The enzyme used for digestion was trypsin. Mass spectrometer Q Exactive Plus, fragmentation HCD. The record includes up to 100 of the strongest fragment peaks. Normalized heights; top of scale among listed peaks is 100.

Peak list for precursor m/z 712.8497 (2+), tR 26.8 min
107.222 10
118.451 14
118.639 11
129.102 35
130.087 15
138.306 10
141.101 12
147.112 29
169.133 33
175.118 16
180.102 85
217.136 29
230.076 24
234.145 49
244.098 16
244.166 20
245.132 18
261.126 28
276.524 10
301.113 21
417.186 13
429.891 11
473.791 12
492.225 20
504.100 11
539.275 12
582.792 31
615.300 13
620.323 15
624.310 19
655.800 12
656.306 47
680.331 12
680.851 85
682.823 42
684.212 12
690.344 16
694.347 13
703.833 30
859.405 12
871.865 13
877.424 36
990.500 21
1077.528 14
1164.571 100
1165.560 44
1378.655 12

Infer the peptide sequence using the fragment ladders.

In neutral form, the 2+ precursor at m/z 712.8497 has a mass of 1423.685 Da.

y ladder (C-terminus first), start = water + proton (19.018):
y1 147.112: +128.094 = K
y2 234.145: +87.033 = S
y4 492.225: +258.080 = a mass that would fit E + E
y5 620.323: +128.098 = K
y7 877.424: +257.101 = a gap consistent with A + W, or C(+57.02) + P, or E + Q
y8 990.500: +113.076 = L/I
y9 1077.528: +87.028 = S
y10 1164.571: +87.043 = S
Whole peptide (MH+) minus the last y ion: 260.12 = a gap consistent with L/I + M(+15.99), or P + Y

Reading, N- to C-terminus: [gap 260.12]SSL[gap 257.101]K[gap 258.080]SK (unresolved stretches are given as masses). Mass does not tell L from I, so L stands for either.

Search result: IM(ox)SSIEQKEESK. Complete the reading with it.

IM(ox) accounts for the 260.12 gap (calc. 260.119).
EQ accounts for the 257.101 gap (calc. 257.101).
EE accounts for the 258.080 gap (calc. 258.085).
The whole peptide comes to 1423.686 Da, against 1423.685 measured.

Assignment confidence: confident, 99%
Assignments: 129.102 = y1-H2O; 130.087 = y1-NH3; 147.112 = y1; 234.145 = y2; 261.126 = b2; 492.225 = y4; 539.275 = y9(2+); 582.792 = y10(2+); 620.323 = y5; 624.310 = y11-CH4SO(2+); 656.306 = y11(2+); 680.851 = parent-CH4SO(2+); 859.405 = y7-H2O; 877.424 = y7; 990.500 = y8; 1077.528 = y9; 1164.571 = y10